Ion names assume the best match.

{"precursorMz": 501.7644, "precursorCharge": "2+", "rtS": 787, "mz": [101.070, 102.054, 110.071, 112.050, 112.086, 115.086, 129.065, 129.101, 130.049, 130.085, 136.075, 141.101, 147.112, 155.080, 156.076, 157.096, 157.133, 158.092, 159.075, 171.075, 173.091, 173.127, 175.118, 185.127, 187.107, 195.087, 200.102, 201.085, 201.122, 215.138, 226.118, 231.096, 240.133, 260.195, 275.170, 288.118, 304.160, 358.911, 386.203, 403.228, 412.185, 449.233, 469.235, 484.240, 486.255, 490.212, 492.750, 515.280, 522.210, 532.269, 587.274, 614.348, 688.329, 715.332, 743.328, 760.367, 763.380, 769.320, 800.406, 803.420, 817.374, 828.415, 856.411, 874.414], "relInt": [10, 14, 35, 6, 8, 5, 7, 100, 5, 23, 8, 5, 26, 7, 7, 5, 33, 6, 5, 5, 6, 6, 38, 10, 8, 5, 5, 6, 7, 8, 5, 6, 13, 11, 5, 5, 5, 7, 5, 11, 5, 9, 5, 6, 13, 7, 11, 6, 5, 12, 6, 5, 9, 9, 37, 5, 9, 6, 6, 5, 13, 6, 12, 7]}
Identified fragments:
175.118	y1
874.414	y7
587.274	b5
715.332	b6
828.415	b7
158.092	y1-NH3
856.411	y7-H2O
240.133	b2-H2O
492.750	precursor-H2O++
101.070	imm Q
102.054	imm E
112.086	imm R-NH3
Call: KEEAEQLR 65%
Measured neutral mass: 1001.514 Da

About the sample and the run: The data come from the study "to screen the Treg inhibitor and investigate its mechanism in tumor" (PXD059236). Species of origin: Homo sapiens. 293T-RUNX1-Clu-Myc cells pretreated with MG132 (5 µM, 1 h), then Lac for 6 h; anti-RUNX1 or IgG immunoprecipitation, SDS-PAGE with silver staining, gel strips cut into 2 mm slices, in-gel digestion; Orbitrap Fusion Lumos LC-MS/MS. Conditions of this sample: strain: HEK293T expressing RUNX1-Clu-Myc; genotype: overexpression of RUNX1-Clu-Myc; treatment: MG132 then Lanatoside C; dose: MG132 5 µM; time: MG132 1 h, then Lanatoside C 6 h. Proteins were cut into peptides with trypsin. Fragmentation by HCD; spectra measured on Orbitrap Fusion Lumos.